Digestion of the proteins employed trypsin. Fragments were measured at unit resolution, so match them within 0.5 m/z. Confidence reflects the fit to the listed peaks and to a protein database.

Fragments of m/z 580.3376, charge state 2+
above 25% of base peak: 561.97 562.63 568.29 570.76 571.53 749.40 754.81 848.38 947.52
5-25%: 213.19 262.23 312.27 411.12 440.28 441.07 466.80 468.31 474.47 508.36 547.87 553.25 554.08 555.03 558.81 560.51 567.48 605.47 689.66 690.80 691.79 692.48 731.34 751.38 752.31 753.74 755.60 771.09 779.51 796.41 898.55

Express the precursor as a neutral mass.
1158.661 Da; that is (m/z − 1.00728) times 2.

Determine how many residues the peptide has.
It has 11 residues.

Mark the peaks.
262.23 = y2 +SR, 605.47 = y5 +ETL, 692.48 = y6 +S, 749.40 = y7 +G, 848.38 = y8 +V, 947.52 = y9 +V, 474.47 = y9 2+, 213.19 = b2 +VL, 312.27 = b3 +V, 468.31 = b5 +VG, 898.55 = b9, 571.53 = p-H2O 2+

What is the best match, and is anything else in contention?
VLVVGSETLSR
Match confidence: 99%

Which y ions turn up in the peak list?
y2, y5, y6, y7, y8 and y9.

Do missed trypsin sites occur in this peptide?
No missed cleavages.

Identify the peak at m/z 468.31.
m/z 468.31 is b5: the first 5 residues (VLVVG), charge 1+.

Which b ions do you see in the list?
b2, b3, b5 and b9.